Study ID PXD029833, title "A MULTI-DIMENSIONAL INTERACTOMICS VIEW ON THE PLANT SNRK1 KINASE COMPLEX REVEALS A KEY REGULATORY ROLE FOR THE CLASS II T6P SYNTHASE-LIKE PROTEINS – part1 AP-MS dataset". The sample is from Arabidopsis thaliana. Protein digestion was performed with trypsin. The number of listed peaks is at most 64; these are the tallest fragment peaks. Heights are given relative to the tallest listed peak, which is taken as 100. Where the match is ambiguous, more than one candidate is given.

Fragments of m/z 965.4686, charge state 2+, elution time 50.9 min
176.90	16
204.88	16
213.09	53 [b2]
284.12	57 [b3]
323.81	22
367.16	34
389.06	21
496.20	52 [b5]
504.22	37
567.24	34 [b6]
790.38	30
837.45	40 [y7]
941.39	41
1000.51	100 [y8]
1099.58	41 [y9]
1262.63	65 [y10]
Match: [Gln->pyro-Glu]-QTAPDATYVYFMDLLAK - firm
PTMs: cyclisation to pyroglutamate on the N-terminus; Molecular formula: C90H132N18O27S; Calculated mass: 1928.9230 Da; Mass error: -0.2 ppm; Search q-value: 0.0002; Precursor neutral mass: 1928.923 Da; Residues the ladder does not order: Q1-T2, P4-D5, F11-K17